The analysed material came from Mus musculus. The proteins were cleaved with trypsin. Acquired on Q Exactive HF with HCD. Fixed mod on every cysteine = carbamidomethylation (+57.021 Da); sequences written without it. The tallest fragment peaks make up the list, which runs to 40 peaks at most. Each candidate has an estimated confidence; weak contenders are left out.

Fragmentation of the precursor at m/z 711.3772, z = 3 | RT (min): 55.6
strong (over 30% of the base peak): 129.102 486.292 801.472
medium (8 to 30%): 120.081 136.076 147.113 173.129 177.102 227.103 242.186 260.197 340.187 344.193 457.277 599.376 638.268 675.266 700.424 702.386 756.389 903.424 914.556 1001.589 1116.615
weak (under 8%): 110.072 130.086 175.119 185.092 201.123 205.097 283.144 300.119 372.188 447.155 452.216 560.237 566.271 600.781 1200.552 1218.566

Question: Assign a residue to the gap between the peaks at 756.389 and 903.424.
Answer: The match is methionine (M) with oxidation: gap 147.035, residue mass 147.035.

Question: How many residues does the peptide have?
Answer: Its length is 20 residues.

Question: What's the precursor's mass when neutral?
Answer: Take the m/z, subtract 1.00728, multiply what remains by 3, and you get 2131.110 Da.

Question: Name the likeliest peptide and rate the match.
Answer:
- LKGSAPSDM[Oxidation]LDSLTTIPELK: secure

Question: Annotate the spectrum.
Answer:
147.113 → y1
260.197 → y2
486.292 → y4
599.376 → y5
700.424 → y6
801.472 → y7
914.556 → y8
1001.589 → y9
1116.615 → y10
242.186 → b2
457.277 → b5
756.389 → b8
903.424 → b9
452.216 → b9++
566.271 → b11++
1218.566 → b12
129.102 → y1-H2O
130.086 → y1-NH3
1200.552 → b12-H2O
600.781 → b12-H2O++
173.129 → internal-SL-CO
185.092 → internal-PS
201.123 → internal-SL
227.103 → internal-PE
300.119 → internal-PSD
340.187 → internal-IPE
344.193 → internal-KGSA
447.155 → internal-PSDM[Oxidation]
560.237 → internal-PSDM[Oxidation]L
675.266 → internal-PSDM[Oxidation]LD